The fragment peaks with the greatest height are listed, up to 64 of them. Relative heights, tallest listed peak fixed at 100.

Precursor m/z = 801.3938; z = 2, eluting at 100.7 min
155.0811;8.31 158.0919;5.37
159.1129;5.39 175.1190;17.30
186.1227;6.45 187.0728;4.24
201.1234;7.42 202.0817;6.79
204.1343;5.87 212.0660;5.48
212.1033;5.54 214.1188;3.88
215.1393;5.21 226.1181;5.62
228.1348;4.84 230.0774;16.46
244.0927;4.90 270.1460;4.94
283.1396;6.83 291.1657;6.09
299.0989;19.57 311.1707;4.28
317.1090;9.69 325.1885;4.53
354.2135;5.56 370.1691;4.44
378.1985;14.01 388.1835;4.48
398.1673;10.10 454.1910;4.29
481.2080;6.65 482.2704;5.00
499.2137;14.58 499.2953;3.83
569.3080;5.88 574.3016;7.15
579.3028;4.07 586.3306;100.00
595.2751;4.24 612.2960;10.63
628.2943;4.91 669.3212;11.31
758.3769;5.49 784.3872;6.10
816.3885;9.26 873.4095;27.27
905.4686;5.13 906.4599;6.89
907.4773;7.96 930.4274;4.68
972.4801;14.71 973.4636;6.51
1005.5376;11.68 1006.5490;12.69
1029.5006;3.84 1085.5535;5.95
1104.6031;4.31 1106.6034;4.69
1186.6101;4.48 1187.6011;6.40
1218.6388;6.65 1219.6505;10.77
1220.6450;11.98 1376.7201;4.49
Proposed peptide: [+57.0215]-GDSVTLVGFGSFSSGK
Probability correct: 60%
Lower-ranked matches: GD[+57.0215]SVTLVGFGSFSSGK [10%]
Measured neutral mass: 1600.773 Da
Annotation, taking the likeliest candidate: 186.1227: y2-H2O | 202.0817: a2 | 204.1343: y2 | 212.0660: b2-H2O | 230.0774: b2 | 291.1657: y3 | 299.0989: b3-H2O | 317.1090: b3 | 378.1985: y4 | 398.1673: b4-H2O | 499.2137: b5-H2O | 595.2751: y6-NH3 | 612.2960: y6 | 669.3212: y7 | 816.3885: y8 | 873.4095: y9 | 972.4801: y10 | 1085.5535: y11 | 1186.6101: y12

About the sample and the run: The origin of the sample is Cupriavidus metallidurans CH34. Recorded for this sample: medium: Tris-buffered mineral salt medium with sodium gluconate. Protease used: trypsin. The instrument was Orbitrap Exploris 480, and the fragmentation method was HCD.